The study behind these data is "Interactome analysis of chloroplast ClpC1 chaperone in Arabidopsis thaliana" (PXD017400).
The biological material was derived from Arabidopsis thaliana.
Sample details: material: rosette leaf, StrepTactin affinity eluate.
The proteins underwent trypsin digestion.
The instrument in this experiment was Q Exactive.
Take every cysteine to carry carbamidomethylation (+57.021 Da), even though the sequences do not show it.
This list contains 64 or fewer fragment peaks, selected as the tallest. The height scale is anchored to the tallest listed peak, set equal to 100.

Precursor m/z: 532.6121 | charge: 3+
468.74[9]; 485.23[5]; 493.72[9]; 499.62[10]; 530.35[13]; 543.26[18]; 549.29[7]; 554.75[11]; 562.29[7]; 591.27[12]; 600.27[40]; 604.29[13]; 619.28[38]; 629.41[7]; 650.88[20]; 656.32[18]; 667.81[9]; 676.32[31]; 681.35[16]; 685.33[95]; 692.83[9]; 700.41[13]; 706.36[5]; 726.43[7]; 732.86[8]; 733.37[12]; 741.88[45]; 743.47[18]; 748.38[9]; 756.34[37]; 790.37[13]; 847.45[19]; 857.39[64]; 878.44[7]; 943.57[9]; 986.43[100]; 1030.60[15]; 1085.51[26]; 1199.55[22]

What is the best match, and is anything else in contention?
ILGLNVETHSENNR (0.99)

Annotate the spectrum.
493.72: y8(2+)
543.26: y9(2+)
591.27: y10-H2O(2+)
600.27: y10(2+)
619.28: y5
676.32: y12-H2O(2+)
685.33: y12(2+)
732.86: y13-H2O(2+)
733.37: y13-NH3(2+)
741.88: y13(2+)
756.34: y6
857.39: y7
986.43: y8
1085.51: y9
1199.55: y10
Further peaks fit a co-eluting peptide: TPVGGGVSSLNVNLRK/3 at m/z 533.31, with y4 530.35, y5 629.41, y8 943.57, y9 1030.60